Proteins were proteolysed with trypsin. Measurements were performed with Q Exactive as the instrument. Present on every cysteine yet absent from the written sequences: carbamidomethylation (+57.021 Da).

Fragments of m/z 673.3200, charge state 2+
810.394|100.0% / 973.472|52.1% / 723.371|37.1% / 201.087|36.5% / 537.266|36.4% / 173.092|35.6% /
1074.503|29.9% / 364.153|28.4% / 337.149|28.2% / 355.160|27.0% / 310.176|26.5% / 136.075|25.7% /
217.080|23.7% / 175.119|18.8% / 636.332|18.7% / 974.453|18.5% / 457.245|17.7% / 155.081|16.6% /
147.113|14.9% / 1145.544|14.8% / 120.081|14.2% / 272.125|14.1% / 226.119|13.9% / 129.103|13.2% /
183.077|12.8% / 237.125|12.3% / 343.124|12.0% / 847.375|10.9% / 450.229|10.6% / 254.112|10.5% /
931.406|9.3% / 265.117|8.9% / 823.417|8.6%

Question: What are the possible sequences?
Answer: EAATYSSVSSSTR
Confidence: 0.90
Competing matches: none close

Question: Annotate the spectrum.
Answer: Imm-Y at 136.08, a2 at 173.09, y1 at 175.12, b2-H2O at 183.08, b2 at 201.09, internal TY-CO at 237.13, b3-H2O at 254.11, internal TY at 265.12, b3 at 272.13, b4-H2O at 355.16, y4 at 450.23, y5 at 537.27, y6 at 636.33, y7 at 723.37, y8 at 810.39, y9 at 973.47, y10 at 1074.50, y11 at 1145.54

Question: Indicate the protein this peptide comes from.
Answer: PDZ and LIM domain 5 (Pdlim5, A0A8I6ADM7), residues 341 to 353.

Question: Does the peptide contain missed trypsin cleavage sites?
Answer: None present.

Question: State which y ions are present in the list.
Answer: y1, y4, y5, y6, y7, y8, y9, y10 and y11.

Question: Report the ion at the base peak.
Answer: m/z 810.394, ion y8, the last 8 residues (SSVSSSTR), charge 1+.